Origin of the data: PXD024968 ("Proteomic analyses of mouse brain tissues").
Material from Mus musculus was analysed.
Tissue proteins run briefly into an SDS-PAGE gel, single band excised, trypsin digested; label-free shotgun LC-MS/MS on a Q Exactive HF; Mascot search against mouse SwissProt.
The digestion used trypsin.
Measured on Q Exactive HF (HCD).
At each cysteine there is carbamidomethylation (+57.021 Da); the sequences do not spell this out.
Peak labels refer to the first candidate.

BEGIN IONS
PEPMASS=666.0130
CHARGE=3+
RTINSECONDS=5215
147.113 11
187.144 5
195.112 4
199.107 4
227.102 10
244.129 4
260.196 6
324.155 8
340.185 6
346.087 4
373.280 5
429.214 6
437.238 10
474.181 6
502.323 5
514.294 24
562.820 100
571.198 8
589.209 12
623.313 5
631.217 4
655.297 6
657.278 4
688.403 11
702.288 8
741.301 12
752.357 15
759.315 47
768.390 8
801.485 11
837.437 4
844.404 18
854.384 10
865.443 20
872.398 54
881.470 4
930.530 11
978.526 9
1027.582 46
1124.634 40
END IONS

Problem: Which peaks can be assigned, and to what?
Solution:
- 147.113: y(1) +K
- 260.196: y(2) +L
- 373.280: y(3) +L
- 187.144: y(3) 2+
- 502.323: y(4) +E
- 688.403: y(5) +W
- 801.485: y(6) +I
- 930.530: y(7) +E
- 1027.582: y(8) +P
- 514.294: y(8) 2+
- 1124.634: y(9) +P
- 562.820: y(9) 2+
- 623.313: y(16) 3+
- 244.129: b(2) +KD
- 474.181: b(4) +DD
- 589.209: b(5) +D
- 702.288: b(6) +L
- 759.315: b(7) +G
- 872.398: b(8) +I
- 227.102: b(2)-NH3
- 571.198: b(5)-H2O
- 741.301: b(7)-H2O
- 854.384: b(8)-H2O
- 844.404: a(8)
- 195.112: internal PP
- 324.155: internal PPE
- 340.185: internal PEI
- 346.087: internal DDD
- 429.214: internal EIW
- 437.238: internal IPPE
- 752.357: internal PPEIWE
- 768.390: internal PEIWEL

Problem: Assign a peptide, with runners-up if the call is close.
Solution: KDDDDLGIPPEIWELLK
Chance of being right: 99%